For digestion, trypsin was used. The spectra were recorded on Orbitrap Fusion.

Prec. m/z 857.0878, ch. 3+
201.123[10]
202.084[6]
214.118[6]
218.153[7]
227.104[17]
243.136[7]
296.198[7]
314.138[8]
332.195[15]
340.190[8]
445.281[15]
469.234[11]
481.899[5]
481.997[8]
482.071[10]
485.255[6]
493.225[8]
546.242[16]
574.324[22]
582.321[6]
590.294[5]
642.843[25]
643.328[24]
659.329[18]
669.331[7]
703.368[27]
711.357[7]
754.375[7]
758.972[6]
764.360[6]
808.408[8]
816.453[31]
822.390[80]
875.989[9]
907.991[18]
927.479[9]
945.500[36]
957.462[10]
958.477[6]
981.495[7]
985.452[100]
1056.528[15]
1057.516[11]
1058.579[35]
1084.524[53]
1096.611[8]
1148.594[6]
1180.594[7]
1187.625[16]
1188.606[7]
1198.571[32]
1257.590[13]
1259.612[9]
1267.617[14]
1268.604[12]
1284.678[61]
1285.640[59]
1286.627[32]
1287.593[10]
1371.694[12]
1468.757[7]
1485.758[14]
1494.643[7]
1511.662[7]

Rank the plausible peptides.
1) RLC(cm)DLYYVNSPELELEELNAK, 99%

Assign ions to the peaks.
b7 985.45 | b6 822.39 | y11 1284.68 | b8 1084.52 | y8 945.50 | y9 1058.58 | b9 1198.57 | y7 816.45 | y6 703.37 | y11++ 642.84 | y5 574.32 | b5 659.33 | PE internal 227.10 | b4 546.24 | y10 1187.63 | a8 1056.53 | y3 332.20 | y4 445.28 | y13 1485.76 | PELE internal 469.23 | y2-NH3 201.12 | a7 957.46 | y8-H2O 927.48 | b7++ 493.23 | PEL internal 340.19 | SPE internal 314.14 | EL internal 243.14 | y2 218.15 | NS internal 202.08 | PELEL internal 582.32